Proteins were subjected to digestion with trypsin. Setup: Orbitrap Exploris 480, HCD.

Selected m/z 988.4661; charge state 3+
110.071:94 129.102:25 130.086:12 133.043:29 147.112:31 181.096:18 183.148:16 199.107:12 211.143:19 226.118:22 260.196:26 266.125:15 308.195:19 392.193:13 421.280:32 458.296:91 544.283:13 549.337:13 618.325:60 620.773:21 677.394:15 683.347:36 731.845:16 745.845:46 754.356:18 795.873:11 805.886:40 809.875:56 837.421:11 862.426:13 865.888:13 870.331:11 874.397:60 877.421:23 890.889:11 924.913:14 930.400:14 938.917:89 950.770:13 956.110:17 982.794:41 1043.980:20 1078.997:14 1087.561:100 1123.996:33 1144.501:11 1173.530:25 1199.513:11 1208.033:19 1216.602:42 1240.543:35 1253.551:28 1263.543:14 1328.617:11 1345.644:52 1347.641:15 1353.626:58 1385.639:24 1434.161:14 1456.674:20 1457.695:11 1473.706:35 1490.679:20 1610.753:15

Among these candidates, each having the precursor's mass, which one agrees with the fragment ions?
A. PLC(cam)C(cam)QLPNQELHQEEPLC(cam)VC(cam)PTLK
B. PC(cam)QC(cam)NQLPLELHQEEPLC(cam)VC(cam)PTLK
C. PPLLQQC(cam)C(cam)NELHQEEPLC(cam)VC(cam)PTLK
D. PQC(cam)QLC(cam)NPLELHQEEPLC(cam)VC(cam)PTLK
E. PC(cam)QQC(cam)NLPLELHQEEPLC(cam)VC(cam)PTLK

C, that is, PPLLQQC(cam)C(cam)NELHQEEPLC(cam)VC(cam)PTLK.

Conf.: firm, 99%
Annotated peaks: imm(H) = 110.071, y1-H2O = 129.102, y1-NH3 = 130.086, imm(C(cam)) = 133.043, y1 = 147.112, int. PT-H2O = 181.096, int. PL-CO = 183.148, int. PT = 199.107, int. PL = 211.143, y2 = 260.196, int. HQ = 266.125, b3 = 308.195, b4 = 421.280, y4 = 458.296, y9(2+) = 544.283, b5 = 549.337, y5 = 618.325, b6 = 677.394, b12(2+) = 745.845, y13(2+) = 805.886, b13(2+) = 809.875, b7 = 837.421, y14(2+) = 862.426, b14-NH3(2+) = 865.888, b14(2+) = 874.397, y7 = 877.421, b15-NH3(2+) = 930.400, b15(2+) = 938.917, y23(3+) = 956.110, prec-NH3(3+) = 982.794, b17(2+) = 1043.980, y9 = 1087.561, b18(2+) = 1123.996, b19(2+) = 1173.530, y19-NH3(2+) = 1199.513, y19(2+) = 1208.033, y10 = 1216.602, b10 = 1240.543, b20(2+) = 1253.551, y20-NH3(2+) = 1263.543, y11 = 1345.644, b11 = 1353.626, y12-NH3 = 1456.674, y12 = 1473.706, b12 = 1490.679, y13 = 1610.753